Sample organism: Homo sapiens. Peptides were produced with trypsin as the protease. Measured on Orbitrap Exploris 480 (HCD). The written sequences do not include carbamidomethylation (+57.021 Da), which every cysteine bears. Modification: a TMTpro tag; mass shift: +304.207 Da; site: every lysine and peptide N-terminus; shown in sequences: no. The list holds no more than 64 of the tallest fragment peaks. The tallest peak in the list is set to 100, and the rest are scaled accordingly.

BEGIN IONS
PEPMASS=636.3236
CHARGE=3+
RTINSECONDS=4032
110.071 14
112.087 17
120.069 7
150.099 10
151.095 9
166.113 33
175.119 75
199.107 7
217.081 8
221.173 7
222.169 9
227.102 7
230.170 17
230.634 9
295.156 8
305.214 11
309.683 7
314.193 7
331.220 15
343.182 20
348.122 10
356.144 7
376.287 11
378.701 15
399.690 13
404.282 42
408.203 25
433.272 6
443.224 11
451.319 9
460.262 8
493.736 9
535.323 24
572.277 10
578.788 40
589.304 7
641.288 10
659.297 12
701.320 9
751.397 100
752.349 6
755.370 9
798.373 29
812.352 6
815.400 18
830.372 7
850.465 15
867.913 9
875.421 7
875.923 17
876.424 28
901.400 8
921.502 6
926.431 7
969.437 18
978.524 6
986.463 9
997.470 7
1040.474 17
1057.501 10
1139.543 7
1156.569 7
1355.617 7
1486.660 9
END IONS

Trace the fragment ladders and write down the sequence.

The 3+ precursor ion, m/z 636.3236, has neutral mass 1905.949 Da.

y series, reading in from the C-terminus, initial value water plus a proton (19.018):
y1 175.119: +156.101 = R
y2 331.220: +156.101 = R
y3 460.262: +129.042 = E
y4 589.304: +129.042 = E
y6 815.400: +226.096 = perhaps E + P (order unknown)
y8 986.463: +171.063 = perhaps G + N (order unknown)
y9 1057.501: +71.038 = A
y10 1156.569: +99.068 = V
What remains between the final y ion and the whole peptide (MH+)? 750.39 = unidentified residues

b series, read from the N-terminus, beginning at a proton (1.007):
b1 404.282: +403.275 = V with the terminal +304.21
b2 535.323: +131.041 = M
b4 751.397: +216.074 = perhaps D + T, or E + S (order unknown)
b5 850.465: +99.068 = V
b6 921.502: +71.037 = A
b7 978.524: +57.022 = G

The complement of y 815.400 lies 114.04 from b 978.524: N

Reading, N- to C-terminus: VM<gap 216.074>VAGN<gap 226.096>EERR (unresolved stretches are given as masses).

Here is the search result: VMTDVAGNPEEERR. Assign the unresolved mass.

216.074: TD, 216.075 by calculation
226.096: PE, 226.095 by calculation
Whole peptide: calculated 1905.954 Da, measured 1905.949.

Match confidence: almost certain, 99%
Ions assigned: 112.09: Imm-R-NH3, 166.11: y_2²⁺, 175.12: y_1, 199.11: int. PE-CO, 217.08: int. TD, 227.10: int. PE, 230.63: y_3²⁺, 295.16: y_4²⁺, 305.21: whole tag, 314.19: y_2-NH3, 331.22: y_2, 348.12: int. MTD, 356.14: int. PEE, 376.29: a_1, 399.69: y_6-NH3²⁺, 404.28: b_1, 408.20: y_6²⁺, 460.26: y_3, 493.74: y_8²⁺, 535.32: b_2, 572.28: y_4-NH3, 578.79: y_10²⁺, 589.30: y_4, 641.29: int. PEEER, 701.32: y_5-NH3, 751.40: b_4, 752.35: y_13²⁺, 798.37: y_6-NH3, 815.40: y_6, 850.47: b_5, 921.50: b_6, 969.44: y_8-NH3, 978.52: b_7, 986.46: y_8, 1040.47: y_9-NH3, 1057.50: y_9, 1139.54: y_10-NH3, 1156.57: y_10, 1355.62: y_12-NH3, 1486.66: y_13-NH3